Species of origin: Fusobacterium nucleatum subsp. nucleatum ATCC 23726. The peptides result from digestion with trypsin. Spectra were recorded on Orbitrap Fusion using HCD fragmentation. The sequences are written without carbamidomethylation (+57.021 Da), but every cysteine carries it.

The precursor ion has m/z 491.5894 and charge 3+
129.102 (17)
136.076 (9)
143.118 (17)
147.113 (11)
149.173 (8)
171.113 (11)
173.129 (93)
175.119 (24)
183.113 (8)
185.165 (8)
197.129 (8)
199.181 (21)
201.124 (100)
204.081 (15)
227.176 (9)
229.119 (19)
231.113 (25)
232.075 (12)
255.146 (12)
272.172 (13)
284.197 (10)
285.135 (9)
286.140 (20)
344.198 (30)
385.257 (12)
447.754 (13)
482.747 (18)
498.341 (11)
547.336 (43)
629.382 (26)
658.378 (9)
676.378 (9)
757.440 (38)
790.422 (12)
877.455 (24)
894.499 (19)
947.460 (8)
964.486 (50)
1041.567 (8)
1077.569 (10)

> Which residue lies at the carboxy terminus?
Arginine (R).

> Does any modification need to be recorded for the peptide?
Nope.

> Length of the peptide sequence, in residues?
Its length is 12 residues.

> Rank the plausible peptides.
SICAFHQMILPR
How sure: 99%

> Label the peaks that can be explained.
201.124: b2, 173.129: a2, 757.440: y6, 629.382: y5, 175.119: y1, 199.181: internal IL-CO, 894.499: y7, 204.081: internal CA-CO, 272.172: y2, 447.754: y7++, 255.146: y2-NH3, 232.075: internal CA, 385.257: y3, 498.341: y4, 227.176: internal IL, 285.135: internal FH, 183.113: b2-H2O, 1041.567: y8

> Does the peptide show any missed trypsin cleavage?
None.

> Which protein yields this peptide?
Glutaconyl-CoA decarboxylase subunit alpha (gcdA, D5RC23), residues 562 to 573.